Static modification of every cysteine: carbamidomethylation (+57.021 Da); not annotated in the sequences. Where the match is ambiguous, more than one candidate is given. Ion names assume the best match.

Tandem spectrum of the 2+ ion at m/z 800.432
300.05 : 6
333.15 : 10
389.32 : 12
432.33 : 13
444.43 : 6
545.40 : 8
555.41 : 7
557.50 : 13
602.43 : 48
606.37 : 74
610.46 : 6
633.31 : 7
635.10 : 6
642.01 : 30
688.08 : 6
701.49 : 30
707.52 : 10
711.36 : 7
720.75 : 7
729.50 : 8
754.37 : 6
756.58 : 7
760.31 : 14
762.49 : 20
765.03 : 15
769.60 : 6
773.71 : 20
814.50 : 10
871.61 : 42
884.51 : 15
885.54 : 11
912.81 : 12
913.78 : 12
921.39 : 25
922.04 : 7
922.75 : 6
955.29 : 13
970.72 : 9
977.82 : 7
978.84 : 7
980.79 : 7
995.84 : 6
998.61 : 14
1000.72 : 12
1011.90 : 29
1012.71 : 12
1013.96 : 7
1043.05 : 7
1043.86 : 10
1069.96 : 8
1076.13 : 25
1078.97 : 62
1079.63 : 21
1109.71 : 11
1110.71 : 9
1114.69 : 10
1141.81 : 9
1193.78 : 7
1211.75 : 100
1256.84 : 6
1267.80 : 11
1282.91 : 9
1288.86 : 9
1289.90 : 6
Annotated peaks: y12+ = 1211.75 | y12++ = 606.37 | y6+ = 602.43 | y9+ = 871.61 | y7+ = 701.49 | y13++ = 642.01 | b10+ = 998.61 | y4+ = 432.33 | y10+ = 1000.72 | b4+ = 389.32 | b13+ = 1267.80 | y3+ = 333.15 | y8+ = 814.50 | y14++ = 707.52 | y11+ = 1114.69 | y13+ = 1282.91 | y5+ = 545.40 | b7+ = 729.50 | b7-H2O+ = 711.36 | y12-H2O+ = 1193.78
Top candidate: VSMAPNEGLVGLVGTR
Confidence: 0.99
Elemental formula: C68H118N20O22S; Calculated mass: 1598.8450 Da; Matched intensity: 47%; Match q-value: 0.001; Measured neutral mass: 1598.849 Da; Order taken from the database: V1-S2, G14-R16

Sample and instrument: The proteins were cleaved with trypsin. Fragment masses are of low resolution, good to about 0.5 m/z.